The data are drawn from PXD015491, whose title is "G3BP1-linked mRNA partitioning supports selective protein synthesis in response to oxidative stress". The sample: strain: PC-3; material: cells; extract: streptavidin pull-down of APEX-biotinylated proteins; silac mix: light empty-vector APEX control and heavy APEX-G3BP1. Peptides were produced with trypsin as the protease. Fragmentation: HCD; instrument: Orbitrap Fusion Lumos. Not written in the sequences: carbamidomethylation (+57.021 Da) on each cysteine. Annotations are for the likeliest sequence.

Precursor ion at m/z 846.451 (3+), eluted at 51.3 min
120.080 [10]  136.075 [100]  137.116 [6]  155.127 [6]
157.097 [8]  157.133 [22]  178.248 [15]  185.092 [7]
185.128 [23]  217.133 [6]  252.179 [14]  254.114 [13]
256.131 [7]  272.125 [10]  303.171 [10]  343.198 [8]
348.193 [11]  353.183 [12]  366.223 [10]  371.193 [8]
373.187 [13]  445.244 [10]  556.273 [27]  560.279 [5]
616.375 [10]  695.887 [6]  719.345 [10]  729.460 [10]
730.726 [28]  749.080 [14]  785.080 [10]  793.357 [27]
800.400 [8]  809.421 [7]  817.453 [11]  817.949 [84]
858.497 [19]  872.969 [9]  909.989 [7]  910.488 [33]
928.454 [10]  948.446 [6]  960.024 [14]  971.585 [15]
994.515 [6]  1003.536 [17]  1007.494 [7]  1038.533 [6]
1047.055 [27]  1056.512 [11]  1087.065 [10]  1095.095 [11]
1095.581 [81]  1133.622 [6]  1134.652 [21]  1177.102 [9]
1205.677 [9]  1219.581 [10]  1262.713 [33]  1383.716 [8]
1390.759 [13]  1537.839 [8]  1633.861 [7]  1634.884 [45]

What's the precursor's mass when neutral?
Take the m/z, subtract 1.00728, multiply what remains by 3, and you get 2536.331 Da.

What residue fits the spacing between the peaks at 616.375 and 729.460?
Gap 113.085: leucine or isoleucine (L/I), residue mass 113.084.

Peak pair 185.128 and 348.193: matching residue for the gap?
Difference 163.065, in line with tyrosine (Y) (residue mass 163.063).

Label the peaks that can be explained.
155.127 y1 +K[+8.0142], 252.179 y2 +P, 366.223 y3 +N, 616.375 y5 +NK[+8.0142], 729.460 y6 +I, 858.497 y7 +E, 971.585 y8 +L, 1134.652 y9 +Y, 1205.677 y10 +A, 1262.713 y11 +G, 1390.759 y12 +Q, 695.887 y12++, 1537.839 y13 +F, 1634.884 y14 +P, 817.949 y14++, 910.488 y16++ +GQ, 960.024 y17++ +V, 1003.536 y18++ +S, 1047.055 y19++ +S, 1095.581 y20++ +P, 730.726 y20+++, 1177.102 y21++ +Y, 785.080 y21+++, 185.128 b2 +AL, 348.193 b3 +Y, 445.244 b4 +P, 137.116 y1-H2O, 872.969 y15-H2O++, 1038.533 y19-NH3++, 1087.065 y20-NH3++, 157.133 a2, 157.097 int. VG, 185.092 int. PS, 254.114 int. PSS-H2O, 272.125 int. PSS, 371.193 int. PSSV, 373.187 int. QPF, 556.273 int. PSSVGQ, 120.080 imm(F), 136.075 imm(Y)

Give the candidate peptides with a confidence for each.
ALYPSSVGQPFQGAYLEINK[+8.0142]NPK[+8.0142]
Confidence in the match: 0.99
Alternative assignments: none in contention